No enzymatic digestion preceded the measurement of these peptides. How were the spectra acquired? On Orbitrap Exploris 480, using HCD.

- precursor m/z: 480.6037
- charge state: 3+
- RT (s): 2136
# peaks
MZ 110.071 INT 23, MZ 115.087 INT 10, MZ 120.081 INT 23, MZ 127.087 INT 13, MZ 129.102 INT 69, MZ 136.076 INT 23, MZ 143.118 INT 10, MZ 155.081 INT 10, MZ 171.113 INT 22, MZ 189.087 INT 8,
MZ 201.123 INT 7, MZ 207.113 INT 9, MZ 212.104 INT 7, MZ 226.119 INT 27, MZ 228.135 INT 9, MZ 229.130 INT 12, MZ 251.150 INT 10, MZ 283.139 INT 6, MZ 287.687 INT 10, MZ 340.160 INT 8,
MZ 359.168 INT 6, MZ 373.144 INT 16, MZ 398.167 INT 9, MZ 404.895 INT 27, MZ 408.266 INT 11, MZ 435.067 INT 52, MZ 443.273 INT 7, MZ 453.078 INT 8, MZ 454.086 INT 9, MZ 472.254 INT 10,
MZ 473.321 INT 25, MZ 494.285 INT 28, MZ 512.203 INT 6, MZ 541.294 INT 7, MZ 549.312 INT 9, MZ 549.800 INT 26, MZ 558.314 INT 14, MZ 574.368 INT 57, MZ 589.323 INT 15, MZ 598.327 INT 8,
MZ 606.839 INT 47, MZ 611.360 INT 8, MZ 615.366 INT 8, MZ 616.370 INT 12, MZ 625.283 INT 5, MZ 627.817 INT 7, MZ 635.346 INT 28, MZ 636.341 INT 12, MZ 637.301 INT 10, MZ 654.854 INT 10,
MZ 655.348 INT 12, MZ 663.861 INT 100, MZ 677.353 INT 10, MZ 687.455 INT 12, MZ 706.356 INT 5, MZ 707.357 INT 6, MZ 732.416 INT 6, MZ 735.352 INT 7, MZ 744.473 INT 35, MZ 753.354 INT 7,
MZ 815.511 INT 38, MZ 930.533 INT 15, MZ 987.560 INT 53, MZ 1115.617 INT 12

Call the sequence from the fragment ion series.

The precursor is at m/z 480.6037, its charge is 3+, and its neutral mass is 1438.789 Da.

Beginning at water plus a proton (19.018), read the y ions from the C-terminus:
y ion 473.321: +454.303 = a gap of unknown composition
y ion 574.368: +101.047 = T
y ion 687.455: +113.087 = L/I
y ion 744.473: +57.018 = G
y ion 815.511: +71.038 = A
y ion 930.533: +115.022 = D
y ion 987.560: +57.027 = G
y ion 1115.617: +128.057 = Q
Remainder from the last y ion to MH+: 324.18 = a gap of unknown composition

From the N-terminus, the b series, with one proton (1.007) as its origin:
b2 171.113: +170.106 = a gap (could be A + V, or G + L/I, in either order)
b3 228.135: +57.022 = G
b ion 753.354: +525.219 = a gap of unknown composition

Given the precursor mass, the b ion at 228.135 and the y ion at 1115.617 break bonds that are 97.05 apart: P

These steps get as far as <gap 170.106>GPQGDAGLT<gap 454.303>, leaving the gaps open. I and L are not distinguished.

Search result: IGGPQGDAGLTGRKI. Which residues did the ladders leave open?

Gap 170.106 -> IG (170.106)
Gap 454.303 -> GRKI (454.302)
Its calculated mass is 1438.789 Da, and the precursor gives 1438.789.

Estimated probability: 0.99
Ions assigned: int GP-CO = 127.087; a2+ = 143.118; int GP = 155.081; b2+ = 171.113; int GGP = 212.104; int PQ = 226.119; b3+ = 228.135; int GPQ = 283.139; y5++ = 287.687; int GGPQ = 340.160; int PQGD = 398.167; y12+++ = 404.895; int TGRK = 443.273; y4+ = 473.321; y10++ = 494.285; y11-H2O++ = 549.312; y11-NH3++ = 549.800; y11++ = 558.314; y5+ = 574.368; y12-NH3++ = 598.327; y12++ = 606.839; y13++ = 635.346; b14++ = 654.854; y14-NH3++ = 655.348; y14++ = 663.861; y6+ = 687.455; y7+ = 744.473; b9+ = 753.354; y8+ = 815.511; y9+ = 930.533; y10+ = 987.560; y11+ = 1115.617